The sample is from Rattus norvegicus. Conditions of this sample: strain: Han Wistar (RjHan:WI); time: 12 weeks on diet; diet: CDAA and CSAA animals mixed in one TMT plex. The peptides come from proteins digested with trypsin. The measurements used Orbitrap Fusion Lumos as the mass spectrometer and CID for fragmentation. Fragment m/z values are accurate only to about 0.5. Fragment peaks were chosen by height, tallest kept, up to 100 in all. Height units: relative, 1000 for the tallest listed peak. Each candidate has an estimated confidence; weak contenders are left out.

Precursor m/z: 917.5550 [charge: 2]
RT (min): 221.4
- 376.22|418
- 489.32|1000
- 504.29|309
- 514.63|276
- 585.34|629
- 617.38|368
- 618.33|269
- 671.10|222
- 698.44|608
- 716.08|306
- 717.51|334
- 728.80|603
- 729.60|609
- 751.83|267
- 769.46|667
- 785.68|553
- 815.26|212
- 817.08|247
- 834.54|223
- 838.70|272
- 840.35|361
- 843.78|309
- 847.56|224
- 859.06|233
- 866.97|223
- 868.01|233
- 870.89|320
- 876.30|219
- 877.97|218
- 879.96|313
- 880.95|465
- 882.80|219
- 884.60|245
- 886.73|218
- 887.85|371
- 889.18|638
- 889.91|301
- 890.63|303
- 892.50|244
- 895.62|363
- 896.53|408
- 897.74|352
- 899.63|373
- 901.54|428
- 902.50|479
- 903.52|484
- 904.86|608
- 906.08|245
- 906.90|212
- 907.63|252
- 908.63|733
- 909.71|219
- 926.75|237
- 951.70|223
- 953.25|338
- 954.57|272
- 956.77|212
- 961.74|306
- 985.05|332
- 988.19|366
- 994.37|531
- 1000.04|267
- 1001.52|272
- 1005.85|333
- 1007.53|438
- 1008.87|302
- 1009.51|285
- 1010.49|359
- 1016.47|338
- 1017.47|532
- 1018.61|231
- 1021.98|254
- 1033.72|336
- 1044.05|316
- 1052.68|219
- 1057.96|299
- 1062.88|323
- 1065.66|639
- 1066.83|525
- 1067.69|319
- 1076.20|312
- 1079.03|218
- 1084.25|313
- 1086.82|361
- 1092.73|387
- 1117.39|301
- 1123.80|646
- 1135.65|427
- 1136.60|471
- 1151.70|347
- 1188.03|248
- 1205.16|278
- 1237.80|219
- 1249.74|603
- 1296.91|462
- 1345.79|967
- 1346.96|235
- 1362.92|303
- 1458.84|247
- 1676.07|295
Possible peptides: {"[TMT6plex]-ELILAANYLDIK[TMT6plex]": "near certain"}
Error: -3.4 ppm
Intensity explained: 24%
Cleavages seen: 8 of 11
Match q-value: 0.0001
Observed mass: 1833.095 Da
Residues the ladder does not order: E1-L2, A6-N7, L9-D10
Fragment ions: 489.32 [y2+], 1345.79 [b10+], 908.63 [precursor-H2O++], 769.46 [b5+], 1065.66 [y7+], 585.34 [b3+], 698.44 [b4+], 1249.74 [y9+], 1066.83 [y7+ isotope], 1136.60 [y8+], 376.22 [y1+], 717.51 [y4+], 1362.92 [y10+], 954.57 [b7+], 1458.84 [b11+], 1346.96 [b10+ isotope]